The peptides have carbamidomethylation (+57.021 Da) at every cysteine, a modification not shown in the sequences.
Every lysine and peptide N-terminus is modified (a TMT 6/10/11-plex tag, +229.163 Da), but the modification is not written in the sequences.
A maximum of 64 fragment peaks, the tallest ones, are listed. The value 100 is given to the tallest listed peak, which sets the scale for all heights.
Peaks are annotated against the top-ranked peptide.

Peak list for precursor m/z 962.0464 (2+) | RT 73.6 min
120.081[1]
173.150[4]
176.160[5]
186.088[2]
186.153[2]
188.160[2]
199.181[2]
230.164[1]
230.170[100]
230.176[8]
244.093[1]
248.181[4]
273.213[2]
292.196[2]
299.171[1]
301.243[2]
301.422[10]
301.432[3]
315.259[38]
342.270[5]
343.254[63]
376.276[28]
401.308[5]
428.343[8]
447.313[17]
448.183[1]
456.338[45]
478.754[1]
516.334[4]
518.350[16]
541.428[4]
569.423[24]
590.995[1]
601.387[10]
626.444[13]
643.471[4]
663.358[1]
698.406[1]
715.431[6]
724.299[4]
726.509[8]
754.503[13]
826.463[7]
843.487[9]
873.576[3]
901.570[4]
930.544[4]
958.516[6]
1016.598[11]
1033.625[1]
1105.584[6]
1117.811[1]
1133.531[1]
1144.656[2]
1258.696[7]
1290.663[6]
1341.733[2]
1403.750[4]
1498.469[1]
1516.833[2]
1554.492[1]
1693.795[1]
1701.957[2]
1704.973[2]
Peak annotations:
m/z 376.276: y1 +K
m/z 447.313: y2 +A
m/z 518.350: y3 +A
m/z 343.254: b1 +I
m/z 456.338: b2 +I
m/z 569.423: b3 +L
m/z 626.444: b4 +G
m/z 754.503: b5 +Q
m/z 901.570: b6 +F
m/z 1016.598: b7 +D
m/z 1144.656: b8 +Q
m/z 1258.696: b9 +N
m/z 601.387: y4-CH4SO
m/z 715.431: y5-CH4SO
m/z 843.487: y6-CH4SO
m/z 958.516: y7-CH4SO
m/z 1105.584: y8-CH4SO
m/z 1290.663: y10-CH4SO
m/z 1403.750: y11-CH4SO
m/z 1516.833: y12-CH4SO
m/z 1341.733: b10-CH4SO
m/z 315.259: a1
m/z 428.343: a2
m/z 541.428: a3
m/z 726.509: a5
m/z 873.576: a6
m/z 186.088: internal-GQ
m/z 244.093: internal-DQ
m/z 299.171: internal-LGQ
m/z 448.183: internal-GQFD
m/z 120.081: immonium F
m/z 230.170: intact tag
What it could be: {"IILGQFDQNM(ox)AAK": "99%"}
Mods: oxidation on M10; Monoisotopic mass: 1922.0701 Da; Error: +4.2 ppm; Matched intensity: 82%; Backbone bonds with an ion: 12 of 12; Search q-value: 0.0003; Protein match: Gamma-aminobutyric acid type B receptor subunit 2 (Gabbr2, Q80T41); Protein's organism: Mus musculus; Observed mass: 1922.078 Da; Stretches of unproven order: none

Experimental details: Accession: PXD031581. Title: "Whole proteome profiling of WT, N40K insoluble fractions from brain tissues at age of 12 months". Sampled organism(s): Mus musculus. Digestion was done with trypsin. Instrument: Q Exactive HF (fragmentation by HCD).